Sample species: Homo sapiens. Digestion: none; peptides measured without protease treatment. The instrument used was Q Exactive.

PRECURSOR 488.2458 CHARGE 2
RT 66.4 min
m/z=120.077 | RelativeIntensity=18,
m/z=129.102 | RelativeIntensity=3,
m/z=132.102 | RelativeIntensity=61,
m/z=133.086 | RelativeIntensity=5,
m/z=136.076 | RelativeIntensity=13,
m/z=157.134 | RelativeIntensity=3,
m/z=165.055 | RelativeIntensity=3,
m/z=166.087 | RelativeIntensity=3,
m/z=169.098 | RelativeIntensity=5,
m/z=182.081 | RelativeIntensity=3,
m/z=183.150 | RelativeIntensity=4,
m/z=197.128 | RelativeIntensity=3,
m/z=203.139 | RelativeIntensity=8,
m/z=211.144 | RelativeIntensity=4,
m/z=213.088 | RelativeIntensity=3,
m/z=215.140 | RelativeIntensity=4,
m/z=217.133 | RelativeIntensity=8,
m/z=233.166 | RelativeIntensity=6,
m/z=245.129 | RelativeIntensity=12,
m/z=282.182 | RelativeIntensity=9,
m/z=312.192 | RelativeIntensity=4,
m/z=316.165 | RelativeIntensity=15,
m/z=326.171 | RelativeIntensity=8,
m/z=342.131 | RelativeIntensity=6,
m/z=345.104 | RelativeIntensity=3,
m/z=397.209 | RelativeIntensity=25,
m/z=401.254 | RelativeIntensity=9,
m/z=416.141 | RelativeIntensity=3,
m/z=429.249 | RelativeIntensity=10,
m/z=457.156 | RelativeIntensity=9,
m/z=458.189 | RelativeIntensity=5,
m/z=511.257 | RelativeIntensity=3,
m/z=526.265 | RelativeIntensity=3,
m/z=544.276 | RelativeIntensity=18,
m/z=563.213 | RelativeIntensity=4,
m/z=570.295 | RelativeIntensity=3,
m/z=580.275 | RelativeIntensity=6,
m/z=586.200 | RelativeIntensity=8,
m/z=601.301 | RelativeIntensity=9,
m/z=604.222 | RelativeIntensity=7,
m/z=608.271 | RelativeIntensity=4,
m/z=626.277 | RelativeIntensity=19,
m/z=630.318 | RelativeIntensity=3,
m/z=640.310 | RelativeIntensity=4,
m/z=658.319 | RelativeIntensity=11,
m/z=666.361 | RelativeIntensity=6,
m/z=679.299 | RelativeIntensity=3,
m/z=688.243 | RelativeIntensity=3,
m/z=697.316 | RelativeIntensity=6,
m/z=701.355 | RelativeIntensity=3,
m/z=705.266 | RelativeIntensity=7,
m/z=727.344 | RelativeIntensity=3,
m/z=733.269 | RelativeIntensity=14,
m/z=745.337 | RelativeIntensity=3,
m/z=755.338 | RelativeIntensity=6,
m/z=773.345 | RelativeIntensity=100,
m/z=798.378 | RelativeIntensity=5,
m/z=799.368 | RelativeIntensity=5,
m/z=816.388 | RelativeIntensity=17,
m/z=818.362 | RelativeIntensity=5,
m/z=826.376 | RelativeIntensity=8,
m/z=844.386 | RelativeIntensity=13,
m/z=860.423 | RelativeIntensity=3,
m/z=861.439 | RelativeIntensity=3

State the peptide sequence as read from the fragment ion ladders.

Precursor at m/z 488.2458 and 2+, hence neutral mass 974.477 Da.

b ions: N-terminus first, starting mass one proton (1.007):
b2 245.129: +244.122 = a gap that fits F + P, or L/I + M (order open)
b3 316.165: +71.036 = A
b4 429.249: +113.084 = L/I
b5 544.276: +115.027 = D
b6 601.301: +57.025 = G
b7 658.319: +57.018 = G
b8 773.345: +115.026 = D
b9 844.386: +71.041 = A
MH+ - H2O - last b ion: 113.09 = L/I

Result: [244.122]ALDGGDAL, incomplete where a mass is shown. L stands for leucine or isoleucine, which have the same mass.

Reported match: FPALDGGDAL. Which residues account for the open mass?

FP accounts for the 244.122 gap (calc. 244.121).
Its calculated mass is 974.471 Da, and the precursor gives 974.477.

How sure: 95%
Interpreted peaks: 132.10 y1 | 169.10 PA internal | 203.14 y2 | 217.13 a2 | 245.13 b2 | 282.18 PAL internal | 316.17 b3 | 345.10 DGGD internal | 397.21 PALD internal | 401.25 a4 | 429.25 b4 | 526.27 b5-H2O | 544.28 b5 | 601.30 b6 | 640.31 b7-H2O | 658.32 b7 | 755.34 b8-H2O | 773.35 b8 | 816.39 a9 | 826.38 b9-H2O | 844.39 b9